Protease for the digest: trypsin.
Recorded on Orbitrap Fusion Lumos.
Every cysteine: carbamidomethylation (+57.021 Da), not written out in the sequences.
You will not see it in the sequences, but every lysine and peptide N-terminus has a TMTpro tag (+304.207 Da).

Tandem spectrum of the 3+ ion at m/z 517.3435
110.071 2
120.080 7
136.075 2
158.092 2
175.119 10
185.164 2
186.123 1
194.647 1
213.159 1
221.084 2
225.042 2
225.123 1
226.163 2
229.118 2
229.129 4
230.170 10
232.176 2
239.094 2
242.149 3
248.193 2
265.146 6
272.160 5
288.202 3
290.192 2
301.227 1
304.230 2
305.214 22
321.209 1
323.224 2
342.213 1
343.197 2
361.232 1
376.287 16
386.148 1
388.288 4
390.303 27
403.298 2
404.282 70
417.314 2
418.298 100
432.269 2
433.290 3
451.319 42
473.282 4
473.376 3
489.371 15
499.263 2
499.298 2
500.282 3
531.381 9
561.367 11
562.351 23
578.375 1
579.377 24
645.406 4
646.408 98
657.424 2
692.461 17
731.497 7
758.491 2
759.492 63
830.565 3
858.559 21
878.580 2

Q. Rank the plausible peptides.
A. IIDLVLQK
Confidence in the match: 0.99

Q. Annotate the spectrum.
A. internal-LV-CO at 185.16, internal-LV at 213.16, y1^2 at 226.16, internal-ID at 229.12, internal-LQ at 242.15, y2^2 at 290.19, intact tag at 305.21, a1 at 390.30, b1 at 418.30, y1 at 451.32, b2 at 531.38, y2-H2O at 561.37, y2-NH3 at 562.35, y2 at 579.38, b3 at 646.41, y3 at 692.46, a4 at 731.50, b4 at 759.49, a5 at 830.57, b5 at 858.56

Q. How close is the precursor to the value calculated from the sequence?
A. Calculated m/z 517.3439 implies an error of -0.9 ppm.

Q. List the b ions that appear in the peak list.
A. b1, b2, b3, b4 and b5.

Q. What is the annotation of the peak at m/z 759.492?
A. The peak at m/z 759.492 is assigned to b4, which represents the first 4 residues (IIDL), charge 1+.